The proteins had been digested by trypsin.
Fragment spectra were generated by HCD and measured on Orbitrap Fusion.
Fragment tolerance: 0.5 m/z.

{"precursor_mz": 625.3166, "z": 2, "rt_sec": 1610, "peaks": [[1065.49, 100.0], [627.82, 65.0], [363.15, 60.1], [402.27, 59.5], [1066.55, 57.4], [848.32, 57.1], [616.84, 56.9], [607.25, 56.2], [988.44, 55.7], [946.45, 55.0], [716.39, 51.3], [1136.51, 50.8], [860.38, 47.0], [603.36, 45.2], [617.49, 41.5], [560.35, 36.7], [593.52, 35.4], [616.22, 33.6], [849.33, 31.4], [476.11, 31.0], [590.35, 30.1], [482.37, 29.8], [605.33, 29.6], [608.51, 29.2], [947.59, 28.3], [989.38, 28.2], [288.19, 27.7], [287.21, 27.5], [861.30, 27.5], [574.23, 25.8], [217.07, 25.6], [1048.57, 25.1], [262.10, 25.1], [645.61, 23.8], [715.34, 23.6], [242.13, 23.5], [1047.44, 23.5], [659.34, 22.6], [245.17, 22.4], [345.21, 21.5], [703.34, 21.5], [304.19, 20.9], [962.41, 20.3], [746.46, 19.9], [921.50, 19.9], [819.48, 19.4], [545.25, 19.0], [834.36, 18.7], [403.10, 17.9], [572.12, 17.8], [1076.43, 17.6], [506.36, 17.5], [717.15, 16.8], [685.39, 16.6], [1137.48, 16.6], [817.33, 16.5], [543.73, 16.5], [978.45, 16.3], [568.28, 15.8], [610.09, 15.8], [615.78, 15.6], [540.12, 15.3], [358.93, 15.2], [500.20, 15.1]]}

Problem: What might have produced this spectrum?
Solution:
  FRETAAGDNLR (confidence 0.99)

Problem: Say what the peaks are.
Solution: 288.19 = y2 | 402.27 = y3 | 574.23 = y5 | 716.39 = y7 | 817.33 = y8 | 946.45 = y9 | 304.19 = b2 | 605.33 = b5 | 848.32 = b8 | 962.41 = b9 | 287.21 = b2-NH3 | 659.34 = b6-NH3 | 715.34 = b7-H2O | 506.36 = a4 | 616.22 = p-H2O++ | 403.10 = y3 isotope | 849.33 = b8 isotope | 947.59 = y9 isotope

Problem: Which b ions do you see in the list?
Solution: b2, b5, b8 and b9.

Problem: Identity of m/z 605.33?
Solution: For m/z 605.33, the assignment is b5: the first 5 residues (FRETA), charge 1+.

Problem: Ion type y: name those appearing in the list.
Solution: y2, y3, y5, y7, y8 and y9.